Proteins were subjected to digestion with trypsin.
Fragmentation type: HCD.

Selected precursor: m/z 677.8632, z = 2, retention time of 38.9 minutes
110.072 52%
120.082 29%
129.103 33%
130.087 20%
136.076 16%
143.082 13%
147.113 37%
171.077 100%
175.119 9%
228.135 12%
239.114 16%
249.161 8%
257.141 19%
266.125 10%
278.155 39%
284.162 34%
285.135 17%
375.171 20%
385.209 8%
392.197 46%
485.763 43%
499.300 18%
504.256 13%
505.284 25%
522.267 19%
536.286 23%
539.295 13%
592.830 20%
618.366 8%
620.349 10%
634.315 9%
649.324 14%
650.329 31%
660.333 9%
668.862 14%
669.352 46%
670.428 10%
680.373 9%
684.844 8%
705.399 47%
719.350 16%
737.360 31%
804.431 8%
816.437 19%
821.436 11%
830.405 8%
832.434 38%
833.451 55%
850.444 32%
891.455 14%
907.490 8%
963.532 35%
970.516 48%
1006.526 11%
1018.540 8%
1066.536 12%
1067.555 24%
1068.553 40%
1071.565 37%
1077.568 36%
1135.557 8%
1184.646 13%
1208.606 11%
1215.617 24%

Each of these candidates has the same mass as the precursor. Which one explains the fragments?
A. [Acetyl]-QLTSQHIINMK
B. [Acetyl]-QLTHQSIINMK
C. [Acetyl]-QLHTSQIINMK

B, sequence [Acetyl]-QLTHQSIINMK. Per candidate, the matched b and y ions number 20 for A, 24 for B and 19 for C.

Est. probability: 99%
Peak labels:
immonium H 110.07
y1-H2O 129.10
y1-NH3 130.09
a1 143.08
y1 147.11
b1 171.08
int. IN 228.14
int. TH 239.11
int. HQ 266.13
y2 278.16
b2 284.16
y3-NH3 375.17
b3 385.21
y3 392.20
y8++ 485.76
b4-H2O 504.26
y4 505.28
b4 522.27
y9++ 536.29
b9++ 539.30
y10++ 592.83
y5 618.37
b5 650.33
p-H2O++ 668.86
p-NH3++ 669.35
y6 705.40
b6-H2O 719.35
b6 737.36
y7-NH3 816.44
b7-H2O 832.43
y7 833.45
b7 850.44
b8 963.53
y8 970.52
y9 1071.57
b9 1077.57
y10 1184.65
b10 1208.61